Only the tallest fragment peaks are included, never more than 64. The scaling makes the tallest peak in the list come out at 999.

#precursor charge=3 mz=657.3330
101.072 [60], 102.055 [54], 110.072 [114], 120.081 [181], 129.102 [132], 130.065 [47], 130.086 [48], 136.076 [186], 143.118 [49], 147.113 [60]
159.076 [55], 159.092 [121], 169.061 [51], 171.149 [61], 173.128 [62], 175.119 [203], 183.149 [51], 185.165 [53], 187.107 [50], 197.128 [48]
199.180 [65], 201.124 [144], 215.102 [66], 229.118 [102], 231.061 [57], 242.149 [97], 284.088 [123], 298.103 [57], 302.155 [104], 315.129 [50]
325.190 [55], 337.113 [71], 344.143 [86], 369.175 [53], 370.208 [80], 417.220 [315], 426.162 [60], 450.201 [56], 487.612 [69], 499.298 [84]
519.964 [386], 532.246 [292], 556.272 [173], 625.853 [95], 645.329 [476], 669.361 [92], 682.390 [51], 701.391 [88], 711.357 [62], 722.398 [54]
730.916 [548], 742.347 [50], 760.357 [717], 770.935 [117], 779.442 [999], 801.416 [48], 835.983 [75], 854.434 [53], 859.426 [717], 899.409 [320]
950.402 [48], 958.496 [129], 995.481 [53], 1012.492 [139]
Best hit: LQQE(+57.02)LDDLVVDLDNQR
Confidence in the match: 85%
Close rivals: something else, probability 15%
Precursor error: +1.0 ppm | Bond coverage: 12 of 15 | Measured neutral mass: 1968.977 Da
What each peak is:
101.072 [60] "imm. Q", 102.055 [54] "unassigned", 110.072 [114] "unassigned", 120.081 [181] "unassigned", 129.102 [132] "unassigned", 130.065 [47] "unassigned", 130.086 [48] "unassigned", 136.076 [186] "unassigned", 143.118 [49] "unassigned", 147.113 [60] "unassigned"
159.076 [55] "unassigned", 159.092 [121] "unassigned", 169.061 [51] "unassigned", 171.149 [61] "unassigned", 173.128 [62] "unassigned", 175.119 [203] "y1", 183.149 [51] "unassigned", 185.165 [53] "unassigned", 187.107 [50] "int. VD-CO", 197.128 [48] "unassigned"
199.180 [65] "unassigned", 201.124 [144] "int. LD-CO", 215.102 [66] "int. VD", 229.118 [102] "int. LD", 231.061 [57] "int. DD", 242.149 [97] "b2", 284.088 [123] "unassigned", 298.103 [57] "unassigned", 302.155 [104] "unassigned", 315.129 [50] "int. QE(+57.02)"
325.190 [55] "unassigned", 337.113 [71] "unassigned", 344.143 [86] "int. LDD", 369.175 [53] "unassigned", 370.208 [80] "b3", 417.220 [315] "y3", 426.162 [60] "unassigned", 450.201 [56] "unassigned", 487.612 [69] "unassigned", 499.298 [84] "unassigned"
519.964 [386] "unassigned", 532.246 [292] "y4", 556.272 [173] "b4", 625.853 [95] "unassigned", 645.329 [476] "y5", 669.361 [92] "b5", 682.390 [51] "unassigned", 701.391 [88] "unassigned", 711.357 [62] "unassigned", 722.398 [54] "unassigned"
730.916 [548] "unassigned", 742.347 [50] "y6-H2O", 760.357 [717] "y6", 770.935 [117] "unassigned", 779.442 [999] "unassigned", 801.416 [48] "unassigned", 835.983 [75] "unassigned", 854.434 [53] "unassigned", 859.426 [717] "y7", 899.409 [320] "b7"
950.402 [48] "unassigned", 958.496 [129] "y8", 995.481 [53] "unassigned", 1012.492 [139] "b8"

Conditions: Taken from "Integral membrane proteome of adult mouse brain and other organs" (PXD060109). The sample was sourced from Mus musculus. Experimental condition: genotype: wild type; material: bladder; extract: integral membrane fraction (carbonate-extracted); time: adult. Peptides were produced with trypsin as the protease.